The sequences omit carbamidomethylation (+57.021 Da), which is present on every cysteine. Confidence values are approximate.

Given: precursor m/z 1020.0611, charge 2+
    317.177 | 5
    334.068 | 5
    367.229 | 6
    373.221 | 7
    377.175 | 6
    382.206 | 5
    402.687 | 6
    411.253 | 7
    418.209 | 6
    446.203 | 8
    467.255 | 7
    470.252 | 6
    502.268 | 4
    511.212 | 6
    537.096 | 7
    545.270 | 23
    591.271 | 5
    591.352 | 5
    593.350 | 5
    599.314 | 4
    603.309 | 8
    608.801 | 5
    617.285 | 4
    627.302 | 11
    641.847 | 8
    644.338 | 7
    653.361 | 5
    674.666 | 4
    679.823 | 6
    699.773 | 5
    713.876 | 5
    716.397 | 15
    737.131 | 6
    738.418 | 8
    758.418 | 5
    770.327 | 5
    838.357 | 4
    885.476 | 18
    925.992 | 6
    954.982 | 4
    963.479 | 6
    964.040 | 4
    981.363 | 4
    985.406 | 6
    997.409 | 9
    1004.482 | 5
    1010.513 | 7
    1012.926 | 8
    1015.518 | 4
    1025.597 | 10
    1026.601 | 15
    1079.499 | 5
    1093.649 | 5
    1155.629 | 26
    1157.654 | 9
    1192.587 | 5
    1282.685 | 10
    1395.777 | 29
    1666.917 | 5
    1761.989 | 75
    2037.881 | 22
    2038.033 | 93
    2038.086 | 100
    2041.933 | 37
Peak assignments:
m/z 373.22: y3 +PTR
m/z 502.27: y4 +E
m/z 603.31: y5 +T
m/z 716.40: y6 +L
m/z 1025.60: y9 +PLV
m/z 1282.69: y11 +QE
m/z 641.85: y11^2+
m/z 1395.78: y12 +I
m/z 1761.99: y16
m/z 446.20: b4
m/z 545.27: b5 +V
m/z 644.34: b6 +V
m/z 885.48: b8 +IQ
m/z 1666.92: b15
m/z 627.30: b6-17
m/z 418.21: a4
Best candidate: NYPAVVIQEPLVLTEPTR [99%]
Share of listed intensity explained: 32%
Cleavages seen: 11 of 17
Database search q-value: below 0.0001
Taxon: Bos taurus

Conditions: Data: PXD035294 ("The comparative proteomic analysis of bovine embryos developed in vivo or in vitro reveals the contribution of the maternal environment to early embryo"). Sample origin: Bos taurus. Conditions of this sample: material: pool of 4 embryos; time: 8-12 cell stage. The digesting enzyme was trypsin. Instrument = timsTOF.